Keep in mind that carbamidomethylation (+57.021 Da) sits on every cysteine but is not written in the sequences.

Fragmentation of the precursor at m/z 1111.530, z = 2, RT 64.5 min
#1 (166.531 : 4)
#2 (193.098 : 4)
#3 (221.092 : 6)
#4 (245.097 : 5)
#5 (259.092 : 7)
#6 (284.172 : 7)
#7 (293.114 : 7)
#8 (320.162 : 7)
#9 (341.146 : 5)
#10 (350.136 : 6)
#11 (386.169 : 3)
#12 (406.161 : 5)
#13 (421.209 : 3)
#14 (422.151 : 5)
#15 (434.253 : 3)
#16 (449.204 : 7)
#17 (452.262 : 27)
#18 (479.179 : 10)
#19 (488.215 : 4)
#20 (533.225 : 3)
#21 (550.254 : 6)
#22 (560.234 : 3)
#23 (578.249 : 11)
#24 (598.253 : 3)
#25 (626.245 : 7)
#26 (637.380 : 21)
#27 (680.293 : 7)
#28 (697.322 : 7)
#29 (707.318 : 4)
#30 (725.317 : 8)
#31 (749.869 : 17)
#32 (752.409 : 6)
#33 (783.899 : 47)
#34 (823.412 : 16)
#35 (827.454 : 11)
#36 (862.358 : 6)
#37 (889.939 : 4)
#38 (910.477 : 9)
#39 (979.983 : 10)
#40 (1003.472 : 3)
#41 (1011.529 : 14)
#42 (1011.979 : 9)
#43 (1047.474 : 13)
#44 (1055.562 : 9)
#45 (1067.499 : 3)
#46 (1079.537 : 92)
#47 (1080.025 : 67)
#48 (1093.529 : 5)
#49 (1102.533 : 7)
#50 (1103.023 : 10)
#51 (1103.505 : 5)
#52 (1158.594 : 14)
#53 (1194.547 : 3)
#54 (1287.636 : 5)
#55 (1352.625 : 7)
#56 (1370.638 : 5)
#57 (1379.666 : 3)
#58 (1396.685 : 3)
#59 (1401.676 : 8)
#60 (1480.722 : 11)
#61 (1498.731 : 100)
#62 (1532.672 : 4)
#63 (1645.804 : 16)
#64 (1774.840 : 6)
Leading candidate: AQPM(+15.99)PDGLPEDIDEGRVNPR
How sure: very likely
Matched intensity: 29%
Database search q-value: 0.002
Neutral mass: 2221.045 Da
Residues whose order the peaks leave open: A1-Q2, P3-M4, P5-D6, G7-L8, P9-D11, I12-D13, E14-R20
Explained peaks:
- 783.899: y14 2+
- 827.454: y7
- 889.939: y16 2+
- 979.983: y18-CH4SO 2+
- 1003.472: y18-NH3 2+
- 1011.979: y18 2+
- 1055.562: y9
- 1067.499: y19-NH3 2+
- 1079.537: precursor-CH4SO 2+
- 1102.533: precursor-H2O 2+
- 1103.023: precursor-NH3 2+
- 1103.505: b11-CH4SO
- 1379.666: y12-NH3
- 1396.685: y12
Apparently also in the isolation window: VGYEEFPNEFTSADGKPAHK/2 at m/z 1112.02, with y2 284.172, b3 320.162, b4 449.204, y4 452.262, b5 578.249, y6 637.380, b6 725.317, y7 752.409, y9 910.477, y10 1011.529, y11 1158.594, y12 1287.636, y13 1401.676, y14 1498.731, y15 1645.804, y16 1774.840

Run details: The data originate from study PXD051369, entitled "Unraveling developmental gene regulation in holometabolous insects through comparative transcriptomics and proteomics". Biological source: Bombyx mori. Conditions of this sample: material: whole animal; time: pupa, day 3 post-pupation; stage: pupa. The proteins had been digested by trypsin. The peptide ions were fragmented by HCD; the mass spectrometer was Orbitrap Exploris 480.